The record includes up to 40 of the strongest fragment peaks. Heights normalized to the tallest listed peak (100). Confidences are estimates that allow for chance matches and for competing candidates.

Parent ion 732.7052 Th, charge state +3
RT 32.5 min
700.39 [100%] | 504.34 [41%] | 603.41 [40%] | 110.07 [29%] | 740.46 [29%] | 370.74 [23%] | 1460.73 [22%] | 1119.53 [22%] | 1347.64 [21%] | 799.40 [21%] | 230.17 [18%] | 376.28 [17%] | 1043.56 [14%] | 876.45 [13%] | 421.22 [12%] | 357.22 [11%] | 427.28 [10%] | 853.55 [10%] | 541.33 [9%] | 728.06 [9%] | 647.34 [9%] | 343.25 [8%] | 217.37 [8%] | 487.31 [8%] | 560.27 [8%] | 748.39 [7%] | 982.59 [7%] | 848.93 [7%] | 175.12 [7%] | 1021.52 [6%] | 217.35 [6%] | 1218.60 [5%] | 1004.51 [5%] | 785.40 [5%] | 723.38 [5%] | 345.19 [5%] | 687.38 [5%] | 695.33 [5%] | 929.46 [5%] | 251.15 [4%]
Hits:
1. (tmt)-ITTFDSSGNVEEVC(cam)RPR (0.90)
Precursor mass error: +4.3 ppm
Share of listed intensity explained: 11%
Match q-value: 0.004
From protein: Tubby-related protein 4 (Tulp4, D3ZFM2)
Position in protein: 891-907
Organism: Rattus norvegicus
Observed mass: 2195.094 Da
Peak labels:
700.39 [100%] = unknown | 504.34 [41%] = unknown | 603.41 [40%] = unknown | 110.07 [29%] = unknown | 740.46 [29%] = unknown | 370.74 [23%] = unknown | 1460.73 [22%] = unknown | 1119.53 [22%] = unknown | 1347.64 [21%] = unknown | 799.40 [21%] = y6-NH3 | 230.17 [18%] = intact tag | 376.28 [17%] = unknown | 1043.56 [14%] = unknown | 876.45 [13%] = unknown | 421.22 [12%] = unknown | 357.22 [11%] = unknown | 427.28 [10%] = unknown | 853.55 [10%] = unknown | 541.33 [9%] = unknown | 728.06 [9%] = unknown | 647.34 [9%] = unknown | 343.25 [8%] = b1 | 217.37 [8%] = unknown | 487.31 [8%] = unknown | 560.27 [8%] = unknown | 748.39 [7%] = unknown | 982.59 [7%] = unknown | 848.93 [7%] = unknown | 175.12 [7%] = y1 | 1021.52 [6%] = unknown | 217.35 [6%] = unknown | 1218.60 [5%] = unknown | 1004.51 [5%] = unknown | 785.40 [5%] = unknown | 723.38 [5%] = unknown | 345.19 [5%] = unknown | 687.38 [5%] = y5 | 695.33 [5%] = y12(2+) | 929.46 [5%] = unknown | 251.15 [4%] = unknown

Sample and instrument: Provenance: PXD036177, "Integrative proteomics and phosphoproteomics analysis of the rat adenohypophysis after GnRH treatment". The sample was obtained from Rattus norvegicus. The sample: material: adenohypophysis; multiplexed conditions: negative control and GnRH (gonadorelin) treated. Protein cleavage by trypsin. Instrument used: Q Exactive HF. Fragmentation used: HCD.